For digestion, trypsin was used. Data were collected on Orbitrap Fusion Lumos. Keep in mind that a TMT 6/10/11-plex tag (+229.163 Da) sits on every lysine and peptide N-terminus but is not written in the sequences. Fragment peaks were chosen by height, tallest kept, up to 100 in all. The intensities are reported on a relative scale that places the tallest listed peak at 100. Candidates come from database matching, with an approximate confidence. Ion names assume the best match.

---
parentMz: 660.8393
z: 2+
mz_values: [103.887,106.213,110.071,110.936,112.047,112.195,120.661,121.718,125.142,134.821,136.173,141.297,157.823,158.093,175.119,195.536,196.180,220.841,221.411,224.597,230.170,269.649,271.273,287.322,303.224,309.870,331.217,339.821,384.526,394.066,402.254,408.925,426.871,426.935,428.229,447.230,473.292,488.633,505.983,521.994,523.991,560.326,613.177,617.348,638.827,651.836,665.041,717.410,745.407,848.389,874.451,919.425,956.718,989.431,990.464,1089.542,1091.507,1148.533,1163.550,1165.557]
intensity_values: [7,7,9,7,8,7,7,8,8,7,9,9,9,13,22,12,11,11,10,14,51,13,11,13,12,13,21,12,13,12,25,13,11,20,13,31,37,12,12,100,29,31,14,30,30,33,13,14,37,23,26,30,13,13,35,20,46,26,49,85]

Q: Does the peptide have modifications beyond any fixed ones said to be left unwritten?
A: No reportable modification.

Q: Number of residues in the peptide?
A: Residue count: 11.

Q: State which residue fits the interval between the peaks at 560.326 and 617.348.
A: With a residue mass of 57.021, glycine (G) matches the gap of 57.022.

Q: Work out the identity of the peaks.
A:
y1-NH3	158.093
y1	175.119
cleaved tag	230.170
a1	303.224
b1	331.217
b2	402.254
y4	447.230
b3	473.292
b4	560.326
b5	617.348
precursor-H2O²⁺	651.836
a6	717.410
b6	745.407
y8	848.389
b7	874.451
y9	919.425
y10	990.464
b9	1089.542

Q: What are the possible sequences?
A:
- TAASGQETNGR 0.99

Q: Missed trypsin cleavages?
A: None present.

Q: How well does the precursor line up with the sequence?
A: The theoretical m/z is 660.8389, which gives an error of +0.6 ppm.

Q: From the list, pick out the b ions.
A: b1, b2, b3, b4, b5, b6, b7 and b9.